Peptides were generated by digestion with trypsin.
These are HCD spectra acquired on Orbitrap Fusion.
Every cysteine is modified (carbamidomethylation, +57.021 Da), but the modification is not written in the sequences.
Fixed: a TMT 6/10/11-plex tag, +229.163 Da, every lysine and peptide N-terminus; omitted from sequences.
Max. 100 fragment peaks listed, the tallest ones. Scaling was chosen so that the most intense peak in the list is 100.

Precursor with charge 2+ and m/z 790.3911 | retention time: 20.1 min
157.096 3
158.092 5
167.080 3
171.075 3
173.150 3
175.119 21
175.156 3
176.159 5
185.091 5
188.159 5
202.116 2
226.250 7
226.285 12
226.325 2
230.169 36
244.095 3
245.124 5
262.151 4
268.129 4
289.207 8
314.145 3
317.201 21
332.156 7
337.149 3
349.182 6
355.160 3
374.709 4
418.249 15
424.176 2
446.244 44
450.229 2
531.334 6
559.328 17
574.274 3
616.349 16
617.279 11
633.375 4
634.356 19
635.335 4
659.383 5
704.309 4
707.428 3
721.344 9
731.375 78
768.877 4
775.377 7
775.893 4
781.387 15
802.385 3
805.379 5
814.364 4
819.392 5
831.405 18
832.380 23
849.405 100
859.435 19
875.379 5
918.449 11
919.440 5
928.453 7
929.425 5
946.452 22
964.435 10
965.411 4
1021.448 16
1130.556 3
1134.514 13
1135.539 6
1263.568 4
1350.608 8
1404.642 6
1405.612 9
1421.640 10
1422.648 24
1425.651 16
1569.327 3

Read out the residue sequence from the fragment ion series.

The precursor ion at m/z 790.3911 carries charge 2+, so its neutral mass is 1578.768 Da.

Series: y; read from: C-terminus; start: water plus a proton (19.018):
y1 175.119: +156.101 = R
y2 262.151: +87.032 = S
y3 349.182: +87.031 = S
y4 450.229: +101.047 = T
y? 721.344: +271.115 = tentatively D + R, order unknown
y? 849.405: +128.061 = Q
y? 964.435: +115.030 = a mass that would fit D
y? 1021.448: +57.013 = G
y? 1263.568: +242.120 = tentatively E + L/I, or N + Q, order unknown
From the last y ion to the whole peptide (MH+): 316.21 = S with the terminal +229.16

b series | from N-terminus | start H+ (1.007):
b1 317.201: +316.194 = S with the terminal +229.16
b2 446.244: +129.043 = E
b3 559.328: +113.084 = L/I
b4 616.349: +57.021 = G
b5 731.375: +115.026 = a mass that would fit D
b6 859.435: +128.060 = Q
b? 1130.556: +271.121 = tentatively D + R, order unknown

Together the steps give SELG{115.026}Q{271.121}TSSR, with each open stretch written as its mass. Leu and Ile weigh the same, so both are written L.

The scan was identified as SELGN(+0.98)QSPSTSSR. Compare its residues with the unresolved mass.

115.026 = N(+0.98) (calculated 115.027)
271.121 = SPS (calculated 271.117)
Total: 1578.769 Da calculated, 1578.768 Da from the precursor.

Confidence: very high, 99%
Fragment ions: 157.096 -> int. SP-CO | 158.092 -> y(1)-NH3 | 167.080 -> int. SP-H2O | 175.119 -> y(1) | 185.091 -> int. SP | 230.169 -> cleaved tag | 245.124 -> y(2)-NH3 | 262.151 -> y(2) | 289.207 -> a(1) | 317.201 -> b(1) | 332.156 -> y(3)-NH3 | 349.182 -> y(3) | 418.249 -> a(2) | 446.244 -> b(2) | 450.229 -> y(4) | 531.334 -> a(3) | 559.328 -> b(3) | 616.349 -> b(4) | 617.279 -> y(6)-NH3 | 721.344 -> y(7) | 731.375 -> b(5) | 781.387 -> precursor-H2O^2 | 831.405 -> y(8)-H2O | 832.380 -> y(8)-NH3 | 849.405 -> y(8) | 859.435 -> b(6) | 928.453 -> b(7)-H2O | 964.435 -> y(9) | 1021.448 -> y(10) | 1130.556 -> b(9) | 1263.568 -> y(12)